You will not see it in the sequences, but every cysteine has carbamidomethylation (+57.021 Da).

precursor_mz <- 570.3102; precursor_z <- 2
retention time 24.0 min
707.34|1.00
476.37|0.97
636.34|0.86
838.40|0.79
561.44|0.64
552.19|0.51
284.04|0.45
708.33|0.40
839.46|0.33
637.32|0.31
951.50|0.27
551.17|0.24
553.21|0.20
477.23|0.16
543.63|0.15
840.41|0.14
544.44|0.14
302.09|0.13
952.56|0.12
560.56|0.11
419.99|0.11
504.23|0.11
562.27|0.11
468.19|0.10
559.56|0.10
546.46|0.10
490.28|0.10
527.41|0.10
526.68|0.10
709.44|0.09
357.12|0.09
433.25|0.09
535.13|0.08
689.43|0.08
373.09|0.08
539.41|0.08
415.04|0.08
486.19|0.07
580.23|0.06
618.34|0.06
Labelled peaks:
y_4 539.41
y_5 +P 636.34
y_6 +A 707.34
y_7 +M 838.40
y_7(2+) 419.99
y_8 +L 951.50
y_8(2+) 476.37
y_9(2+) +T 526.68
b_3 +STL 302.09
b_4 +M 433.25
b_5 +A 504.23
y_5-H2O 618.34
y_6-H2O 689.43
b_3-H2O 284.04
b_4-H2O 415.04
b_5-H2O 486.19
precursor-H2O(2+) 561.44
y_5+i 637.32
y_6+i 708.33
y_7+i 839.46
y_8+i 952.56
What it could be:
#1 STLMAPTYKK	0.99
Mods: none; Chemical formula: C51H86N12O15S; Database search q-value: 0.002; Species: Homo sapiens; Neutral mass: 1138.606 Da; Cleavage: one end was not made by the enzyme; Stretches of unproven order: T7-K10

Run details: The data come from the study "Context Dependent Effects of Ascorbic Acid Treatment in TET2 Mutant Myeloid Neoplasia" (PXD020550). Species of origin: Homo sapiens. TET2 band excised from SDS-PAGE gel, destained, in-gel digested; LC-MS/MS on LTQ Orbitrap Elite; searched in Proteome Discoverer for lysine acetylation, label-free quantification of peptide peak areas. Cleavage enzyme: trypsin. The mass spectrometer used was LTQ Orbitrap Elite, with CID as the fragmentation method. Fragment masses are of low resolution, good to about 0.5 m/z.